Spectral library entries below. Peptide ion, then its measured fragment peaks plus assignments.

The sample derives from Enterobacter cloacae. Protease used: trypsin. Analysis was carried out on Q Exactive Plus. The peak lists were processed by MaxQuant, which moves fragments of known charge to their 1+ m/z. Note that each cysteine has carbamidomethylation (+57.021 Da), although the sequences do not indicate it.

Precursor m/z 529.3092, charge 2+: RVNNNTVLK
1057.61;999 = p, 699.36;290 = b6, 798.42;273 = b7, 147.11;191 = y1, 681.34;185 = b6-H2O
260.20;164 = y2, 911.51;143 = b8, 86.10;142 = imm L/I, 129.10;138 = y1-H2O, 770.43;136 = a7
796.41;125, 130.09;104 = y1-NH3, 883.51;92 = a8, 104.05;92, 668.35;88
233.10;76, 553.32;76, 598.31;76 = b5, 175.12;71, 84.08;70 = imm K-NH3
440.24;63, 671.36;60 = a6, 390.20;59, 925.44;56, 907.44;55
1040.59;46, 261.09;46, 1055.55;44, 780.41;44 = b7-H2O, 101.07;41
303.18;37, 654.33;36, 779.39;36, 327.18;31, 188.07;27
781.40;26 = b7-NH3, 110.07;25, 487.36;25, 389.70;25, 74.06;24 = imm T
312.17;22, 890.41;21, 655.33;21, 470.28;20, 754.39;20
84.05;19, 664.32;19, 242.19;18 = y2-H2O, 693.43;17, 929.51;15
119.08;15, 484.26;13 = b4, 907.43;13, 112.09;12 = imm R-NH3, 359.27;12 = y3
173.09;12, 127.09;12, 287.14;12, 1020.47;11, 414.95;11
102.06;11, 101.11;11 = imm K, 468.28;11, 244.09;10
How sure: 0.99

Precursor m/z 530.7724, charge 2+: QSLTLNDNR
289.16;999 = y2, 216.10;888 = b2, 86.10;574 = imm L/I, 883.53;455, 604.31;419
845.45;406 = y7, 74.06;355 = imm T, 129.10;351, 491.22;342, 105.07;336
732.37;330 = y6, 956.58;259, 110.07;230, 147.11;205, 175.12;195 = y1
84.08;176, 329.18;169 = b3, 242.15;164, 181.06;117, 101.07;108 = a1
404.19;104 = y3, 199.07;100 = b2-NH3, 130.09;96, 596.34;85, 84.05;82 = imm Q-NH3
136.08;82, 227.14;76, 127.09;72, 120.08;62, 715.34;59 = y6-NH3
248.16;56, 131.12;56, 102.06;54, 272.14;49 = y2-NH3, 197.13;49 = int. LT-H2O
225.12;43, 430.24;42, 198.09;40 = b2-H2O, 255.13;38, 865.51;38
353.18;37, 523.29;36, 487.34;35, 346.21;34, 311.17;34 = b3-H2O
157.13;34, 201.12;32 = int. SL, 214.16;32, 358.18;32, 215.14;31 = int. LT
284.16;31, 115.09;31, 143.12;30, 338.18;29, 457.24;29
371.23;28, 556.35;28, 714.36;27 = y6-H2O, 774.39;27, 129.07;26
440.22;25, 312.16;25 = b3-NH3, 188.10;24 = a2, 282.14;24
How sure: 0.99

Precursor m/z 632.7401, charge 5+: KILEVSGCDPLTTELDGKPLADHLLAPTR
746.39;999, 859.47;996, 745.39;705, 1203.69;696 = y11, 2158.20;612 = y20
274.12;591, 858.47;531, 1948.06;530 = y18, 630.36;426, 292.13;403
405.21;403, 1847.01;308 = y17, 1002.49;307 = b9, 972.56;295, 557.34;258 = y5
1616.91;237 = y15, 1503.83;214 = y14, 559.32;203, 2140.19;199 = y20-H2O, 377.22;193
444.30;183, 670.42;179, 583.39;175 = b5, 1745.96;171 = y16, 2061.14;165 = y19
1388.81;164 = y13, 1265.63;141, 727.46;119, 726.46;116, 971.56;108
807.49;105 = y7, 420.12;91 = int. SGCD, 490.31;87, 484.32;87 = b4, 261.16;83
1286.69;82, 811.38;81, 518.30;78, 912.53;74, 233.17;72
387.21;69, 373.22;68 = y3, 274.19;65, 1328.69;63, 975.45;63
1710.02;62, 240.17;62, 740.34;60, 955.52;58, 1727.95;54 = y16-H2O
360.19;53, 474.28;52, 1244.67;50, 355.27;49 = b3, 1237.63;49
676.35;46, 625.31;45, 628.34;44, 500.29;44, 993.55;44 = y9
652.41;43 = b6-H2O, 312.19;42 = int. PLT, 276.07;42, 758.42;41
How sure: 0.99